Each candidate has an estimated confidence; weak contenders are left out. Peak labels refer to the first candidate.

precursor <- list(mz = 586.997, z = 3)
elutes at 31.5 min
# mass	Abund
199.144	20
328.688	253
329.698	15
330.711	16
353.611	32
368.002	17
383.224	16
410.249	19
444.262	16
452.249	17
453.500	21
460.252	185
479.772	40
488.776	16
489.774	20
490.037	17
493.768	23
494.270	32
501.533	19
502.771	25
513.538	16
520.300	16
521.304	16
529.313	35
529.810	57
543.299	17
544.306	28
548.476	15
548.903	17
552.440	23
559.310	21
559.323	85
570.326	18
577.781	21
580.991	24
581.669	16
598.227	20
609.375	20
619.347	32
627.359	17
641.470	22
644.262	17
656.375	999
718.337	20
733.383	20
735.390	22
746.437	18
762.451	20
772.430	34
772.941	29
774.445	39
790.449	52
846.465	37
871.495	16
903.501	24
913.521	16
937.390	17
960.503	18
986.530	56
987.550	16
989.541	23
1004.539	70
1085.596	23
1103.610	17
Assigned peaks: 460.252 (y4) | 559.323 (y5 +V) | 656.375 (y6 +P) | 328.688 (y6++) | 913.521 (y9 +GTV) | 627.359 (y13++) | 772.941 (y15++ +YK) | 619.347 (b5) | 733.383 (b7 +GG) | 846.465 (b8 +I) | 903.501 (b9 +G) | 452.249 (b9++) | 1004.539 (b10 +T) | 502.771 (b10++) | 1103.610 (b11 +V) | 986.530 (b10-H2O) | 493.768 (b10-H2O++) | 494.270 (b10-NH3++) | 1085.596 (b11-H2O) | 543.299 (b11-H2O++) | 580.991 (p-H2O+++) | 410.249 (internal-PVGR)
Candidates, best first:
1. DVYKIGGIGTVPVGRVE (confidence 99%)
Formula: C79H131N21O24
Monoisotopic mass: 1757.9676 Da
Bonds covered: 10 of 16
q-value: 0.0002

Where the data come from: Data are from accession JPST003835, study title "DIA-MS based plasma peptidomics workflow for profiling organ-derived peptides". The biological material was derived from Mus musculus. Sample details: material: pancreas; extract: endogenous peptide extract. The workflow contained no protease digestion step. The instrument used was timsTOF HT.